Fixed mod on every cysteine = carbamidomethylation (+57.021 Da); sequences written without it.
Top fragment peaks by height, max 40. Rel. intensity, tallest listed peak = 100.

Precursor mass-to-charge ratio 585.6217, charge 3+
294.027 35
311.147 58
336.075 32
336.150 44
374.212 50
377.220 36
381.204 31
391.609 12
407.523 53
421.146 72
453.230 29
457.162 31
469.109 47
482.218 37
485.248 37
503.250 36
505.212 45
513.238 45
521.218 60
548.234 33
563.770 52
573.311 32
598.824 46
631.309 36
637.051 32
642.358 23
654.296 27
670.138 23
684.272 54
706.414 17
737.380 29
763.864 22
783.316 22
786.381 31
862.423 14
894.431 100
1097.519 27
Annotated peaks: y4 (374.212), y6 (631.309), y14^2 (763.864), b8 (894.431), b9^2 (513.238), y5-NH3 (485.248), b4-H2O (453.230)
Best hit: DIIEHSAQMVEQAGAR
Confidence: fairly high
Next best: nothing close
Modified residues: none | Theoretical neutral mass: 1753.8417 Da | Matched intensity: 23% | Cleavages seen: 5 of 15 | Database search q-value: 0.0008 | Protein match: Polar localization protein TipN (tipN, A0A0H3C899) | Protein positions: 556-571 | Organism: Caulobacter vibrioides | Precursor neutral mass: 1753.843 Da

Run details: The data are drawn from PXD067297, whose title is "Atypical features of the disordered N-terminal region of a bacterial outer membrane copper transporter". The sample under study is from Caulobacter vibrioides NA1000. Digestion of the proteins employed trypsin. The measurements were made on timsTOF Pro.